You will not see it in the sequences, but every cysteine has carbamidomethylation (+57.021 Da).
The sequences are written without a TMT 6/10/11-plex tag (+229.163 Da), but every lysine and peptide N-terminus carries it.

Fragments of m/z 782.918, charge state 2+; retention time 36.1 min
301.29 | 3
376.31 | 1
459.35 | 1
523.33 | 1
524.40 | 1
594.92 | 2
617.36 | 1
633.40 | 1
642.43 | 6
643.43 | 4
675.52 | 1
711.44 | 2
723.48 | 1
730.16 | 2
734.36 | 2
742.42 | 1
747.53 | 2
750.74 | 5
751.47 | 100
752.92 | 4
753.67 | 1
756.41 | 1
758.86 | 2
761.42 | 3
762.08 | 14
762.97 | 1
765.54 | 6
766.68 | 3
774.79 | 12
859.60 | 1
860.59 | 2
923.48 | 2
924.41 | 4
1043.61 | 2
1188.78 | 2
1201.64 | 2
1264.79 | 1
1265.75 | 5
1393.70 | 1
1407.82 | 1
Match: APEDTVAEM(ox)K (strong)
PTMs: oxidation on M9
Formula: C61[13C]8H115N13[15N]2O23S
Intensity explained: 13%
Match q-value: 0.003
Protein match: Microtubule-associated protein 1A (MAP1A, P78559)
Protein's organism: Homo sapiens
Order taken from the database: P2-D4, T5-V6, A7-E8
Assignments: 301.29 = b1, 376.31 = y1, 523.33 = y2, 642.43 = b4, 723.48 = y4, 774.79 = prec-NH3++, 923.48 = y6

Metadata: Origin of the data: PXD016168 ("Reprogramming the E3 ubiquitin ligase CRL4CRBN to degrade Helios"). The analysed material came from Homo sapiens. The sample: run type: fraction series; strain: Jurkat; material: cells; health: T-cell acute lymphoblastic leukemia cell line; time: 4 hours; tmt channels: vehicle (DMSO) x3, ALV1 1 µM, ALV2 1 µM; fraction: 14. The proteins had been digested by trypsin. The peptide ions were fragmented by CID; the mass spectrometer was Orbitrap Fusion Lumos. The fragment scans are low resolution (about ±0.5 m/z).